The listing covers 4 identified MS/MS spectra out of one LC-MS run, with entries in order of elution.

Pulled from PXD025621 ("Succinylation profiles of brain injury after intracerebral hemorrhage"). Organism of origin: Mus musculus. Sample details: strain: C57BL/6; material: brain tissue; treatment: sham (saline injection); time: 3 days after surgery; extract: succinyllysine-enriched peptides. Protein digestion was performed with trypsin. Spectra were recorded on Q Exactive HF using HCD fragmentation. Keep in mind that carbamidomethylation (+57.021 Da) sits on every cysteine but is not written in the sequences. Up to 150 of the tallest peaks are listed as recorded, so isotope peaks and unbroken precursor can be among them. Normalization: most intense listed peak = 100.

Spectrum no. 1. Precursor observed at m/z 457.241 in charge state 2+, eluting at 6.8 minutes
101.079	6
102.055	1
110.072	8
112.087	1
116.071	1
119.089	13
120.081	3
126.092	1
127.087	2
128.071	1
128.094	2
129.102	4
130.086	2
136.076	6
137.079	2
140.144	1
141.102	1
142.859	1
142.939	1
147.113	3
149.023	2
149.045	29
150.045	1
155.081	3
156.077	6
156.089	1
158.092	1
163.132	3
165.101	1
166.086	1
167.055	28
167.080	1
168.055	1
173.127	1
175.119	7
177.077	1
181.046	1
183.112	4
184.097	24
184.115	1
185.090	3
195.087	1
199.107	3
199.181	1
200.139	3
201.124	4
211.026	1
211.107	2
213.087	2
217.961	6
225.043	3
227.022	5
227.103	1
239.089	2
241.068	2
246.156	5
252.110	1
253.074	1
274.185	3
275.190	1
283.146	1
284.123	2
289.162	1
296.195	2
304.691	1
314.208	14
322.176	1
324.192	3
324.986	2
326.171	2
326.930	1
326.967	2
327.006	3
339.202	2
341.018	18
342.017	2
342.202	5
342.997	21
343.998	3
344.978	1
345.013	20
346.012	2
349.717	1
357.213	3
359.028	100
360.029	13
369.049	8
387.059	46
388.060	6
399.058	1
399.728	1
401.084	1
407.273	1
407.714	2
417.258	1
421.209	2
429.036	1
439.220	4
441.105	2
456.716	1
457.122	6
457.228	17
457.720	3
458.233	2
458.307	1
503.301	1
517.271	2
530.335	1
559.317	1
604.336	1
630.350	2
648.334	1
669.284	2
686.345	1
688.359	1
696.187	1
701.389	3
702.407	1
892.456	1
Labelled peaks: 175.119: y1, 289.162: y2, 517.271: y3, 630.350: y4, 701.389: y5, 399.728: y6(2+), 213.087: b2, 284.123: b3, 158.092: y1-NH3, 185.090: a2, 112.087: Imm-R-NH3
Call: DPALK[Succinyl]NR, fairly confident
Modifications: succinylation on K5 | Elemental formula: C38H64N12O14 | Explained intensity: 5%

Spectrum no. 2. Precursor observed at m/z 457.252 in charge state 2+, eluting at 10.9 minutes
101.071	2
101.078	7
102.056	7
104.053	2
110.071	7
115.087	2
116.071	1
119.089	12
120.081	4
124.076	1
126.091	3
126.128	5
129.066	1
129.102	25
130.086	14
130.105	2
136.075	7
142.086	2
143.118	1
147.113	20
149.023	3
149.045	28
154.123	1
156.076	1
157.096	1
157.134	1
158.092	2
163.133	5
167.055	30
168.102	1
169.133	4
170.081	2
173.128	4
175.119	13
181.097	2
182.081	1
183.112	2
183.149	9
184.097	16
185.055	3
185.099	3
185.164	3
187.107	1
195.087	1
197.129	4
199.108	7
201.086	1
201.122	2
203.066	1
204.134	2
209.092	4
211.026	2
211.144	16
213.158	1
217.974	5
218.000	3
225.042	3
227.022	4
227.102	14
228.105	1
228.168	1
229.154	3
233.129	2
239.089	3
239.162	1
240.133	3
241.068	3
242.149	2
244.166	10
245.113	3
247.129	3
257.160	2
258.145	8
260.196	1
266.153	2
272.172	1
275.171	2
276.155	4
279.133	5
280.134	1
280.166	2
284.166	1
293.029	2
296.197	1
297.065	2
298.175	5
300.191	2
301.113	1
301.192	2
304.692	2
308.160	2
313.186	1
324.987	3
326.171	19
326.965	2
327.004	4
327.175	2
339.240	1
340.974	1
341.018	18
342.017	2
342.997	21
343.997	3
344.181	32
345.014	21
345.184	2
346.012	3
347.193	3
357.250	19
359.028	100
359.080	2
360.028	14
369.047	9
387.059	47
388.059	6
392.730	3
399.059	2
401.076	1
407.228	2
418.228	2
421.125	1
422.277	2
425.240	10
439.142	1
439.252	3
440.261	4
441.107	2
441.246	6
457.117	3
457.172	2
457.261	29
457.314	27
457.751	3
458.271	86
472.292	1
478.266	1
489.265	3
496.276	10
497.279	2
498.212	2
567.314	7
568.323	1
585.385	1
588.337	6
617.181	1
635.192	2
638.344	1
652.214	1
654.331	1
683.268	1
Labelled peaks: 147.113: y1, 244.166: y2, 418.228: y4, 588.337: y6, 326.171: b2, 496.276: b4, 129.102: y1-H2O, 130.086: y1-NH3, 313.186: y3-H2O, 308.160: b2-H2O, 478.266: b4-H2O, 201.122: a1, 298.175: a2, 130.105: y1-H2O M+1, 327.175: b2 M+1, 497.279: b4 M+1
Call: K[Succinyl]PAVSSPK, fairly confident / K[Succinyl]PVASSPK, doubtful
The order of two neighbouring residues is in doubt.
Modifications: succinylation on K1 | Elemental formula: C40H68N10O14 | Explained intensity: 13%

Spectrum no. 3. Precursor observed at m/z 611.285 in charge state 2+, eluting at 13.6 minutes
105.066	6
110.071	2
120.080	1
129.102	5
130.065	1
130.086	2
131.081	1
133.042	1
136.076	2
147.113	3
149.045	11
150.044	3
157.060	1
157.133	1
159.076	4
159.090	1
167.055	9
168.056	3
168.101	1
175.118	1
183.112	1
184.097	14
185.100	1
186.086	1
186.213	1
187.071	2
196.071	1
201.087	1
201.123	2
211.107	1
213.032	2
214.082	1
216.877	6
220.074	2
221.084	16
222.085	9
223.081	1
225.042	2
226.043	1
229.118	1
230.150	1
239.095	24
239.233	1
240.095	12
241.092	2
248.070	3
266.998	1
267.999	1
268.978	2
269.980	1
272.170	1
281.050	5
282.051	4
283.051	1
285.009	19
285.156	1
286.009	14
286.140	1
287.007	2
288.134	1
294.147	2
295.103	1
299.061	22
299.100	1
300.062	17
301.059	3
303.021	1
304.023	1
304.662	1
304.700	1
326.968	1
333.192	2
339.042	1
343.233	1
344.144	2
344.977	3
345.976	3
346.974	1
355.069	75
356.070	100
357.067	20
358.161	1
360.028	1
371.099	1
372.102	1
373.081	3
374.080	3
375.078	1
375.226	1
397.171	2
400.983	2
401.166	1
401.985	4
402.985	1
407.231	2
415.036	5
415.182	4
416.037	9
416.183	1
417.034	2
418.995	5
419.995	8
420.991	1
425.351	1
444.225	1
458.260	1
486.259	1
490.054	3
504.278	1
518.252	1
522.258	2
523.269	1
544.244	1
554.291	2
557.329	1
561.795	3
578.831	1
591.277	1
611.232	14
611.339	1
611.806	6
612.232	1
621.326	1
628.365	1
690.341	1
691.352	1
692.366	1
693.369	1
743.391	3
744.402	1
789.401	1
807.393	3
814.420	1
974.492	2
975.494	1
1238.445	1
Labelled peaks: 147.113: y1, 294.147: y2, 407.231: y3, 522.258: y4, 621.326: y5, 692.366: y6, 807.393: y7, 518.252: y8(2+), 187.071: b2, 415.182: b3, 129.102: y1-H2O, 130.086: y1-NH3, 230.150: y2-CH4SO, 343.233: y3-CH4SO, 458.260: y4-CH4SO, 557.329: y5-CH4SO, 628.365: y6-CH4SO, 743.391: y7-CH4SO, 397.171: b3-H2O, 159.076: a2, 416.183: b3 M+1, 693.369: y6 M+1
Call: DAK[Succinyl]DAVDLM[Oxidation]K, fairly confident
Modifications: succinylation on K3 and oxidation on M9 | Elemental formula: C50H84N12O21S | Explained intensity: 8%

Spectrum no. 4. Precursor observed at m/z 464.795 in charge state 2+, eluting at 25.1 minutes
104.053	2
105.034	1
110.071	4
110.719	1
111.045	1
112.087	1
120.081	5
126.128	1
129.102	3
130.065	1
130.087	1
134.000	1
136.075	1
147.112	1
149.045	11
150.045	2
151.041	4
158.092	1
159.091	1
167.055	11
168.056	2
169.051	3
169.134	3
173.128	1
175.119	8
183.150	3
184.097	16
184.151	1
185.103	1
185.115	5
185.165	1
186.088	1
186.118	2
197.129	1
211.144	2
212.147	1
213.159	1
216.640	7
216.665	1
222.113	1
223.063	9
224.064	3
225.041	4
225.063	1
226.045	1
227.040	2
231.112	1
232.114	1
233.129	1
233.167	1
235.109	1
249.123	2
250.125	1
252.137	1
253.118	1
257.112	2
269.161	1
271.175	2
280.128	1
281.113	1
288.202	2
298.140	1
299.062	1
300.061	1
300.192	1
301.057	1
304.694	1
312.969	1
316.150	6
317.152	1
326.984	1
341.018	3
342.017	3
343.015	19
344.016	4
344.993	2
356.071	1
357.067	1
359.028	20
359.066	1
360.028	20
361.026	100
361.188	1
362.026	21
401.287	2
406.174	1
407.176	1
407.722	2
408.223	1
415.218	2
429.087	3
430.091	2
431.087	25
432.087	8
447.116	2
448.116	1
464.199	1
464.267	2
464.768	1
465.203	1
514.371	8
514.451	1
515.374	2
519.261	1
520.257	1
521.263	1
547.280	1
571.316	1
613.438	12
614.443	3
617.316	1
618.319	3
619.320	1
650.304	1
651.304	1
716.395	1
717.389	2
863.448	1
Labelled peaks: 175.119: y1, 288.202: y2, 401.287: y3, 514.371: y4, 613.438: y5, 316.150: b2, 415.218: b3, 158.092: y1-NH3, 271.175: y2-NH3, 298.140: b2-H2O, 112.087: Imm-R-NH3, 317.152: b2 M+1, 515.374: y4 M+1, 614.443: y5 M+1
Call: SK[Succinyl]VLILR, fairly confident
Modifications: succinylation on K2 | Elemental formula: C42H77N11O12 | Explained intensity: 11%